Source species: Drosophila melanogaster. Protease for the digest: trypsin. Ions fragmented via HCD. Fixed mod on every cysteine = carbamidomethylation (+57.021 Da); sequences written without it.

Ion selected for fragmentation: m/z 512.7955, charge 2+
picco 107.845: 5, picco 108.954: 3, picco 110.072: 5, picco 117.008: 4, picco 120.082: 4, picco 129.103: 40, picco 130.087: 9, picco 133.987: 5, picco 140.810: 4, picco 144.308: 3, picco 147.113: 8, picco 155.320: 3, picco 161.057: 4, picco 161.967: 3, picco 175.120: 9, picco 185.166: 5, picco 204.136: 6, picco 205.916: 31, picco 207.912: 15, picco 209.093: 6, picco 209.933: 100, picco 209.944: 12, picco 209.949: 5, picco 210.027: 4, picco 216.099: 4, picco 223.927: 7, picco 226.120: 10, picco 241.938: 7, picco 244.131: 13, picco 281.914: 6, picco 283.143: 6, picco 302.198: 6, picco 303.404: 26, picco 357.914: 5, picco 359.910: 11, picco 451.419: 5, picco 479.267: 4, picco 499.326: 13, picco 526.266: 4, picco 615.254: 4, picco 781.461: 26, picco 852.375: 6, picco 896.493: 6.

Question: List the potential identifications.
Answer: KDPGQPVVGK
Certainty: very strong, 99%

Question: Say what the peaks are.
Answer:
y1 147.11
y2 204.14
y5 499.33
y8 781.46
y9 896.49
b2 244.13
b5 526.27
y1-H2O 129.10
y1-NH3 130.09
b2-H2O 226.12
int PGQ 283.14
int PGQPV 479.27

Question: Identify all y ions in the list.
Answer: y1, y2, y5, y8 and y9.

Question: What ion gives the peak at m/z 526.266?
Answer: The ion at m/z 526.266 is b5, corresponding to the first 5 residues (KDPGQ), charge 1+.

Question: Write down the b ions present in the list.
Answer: b2 and b5.

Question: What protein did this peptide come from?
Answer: Sphingosine-1-phosphate lyase (Sply, Q9V7Y2), residues 502 to 511.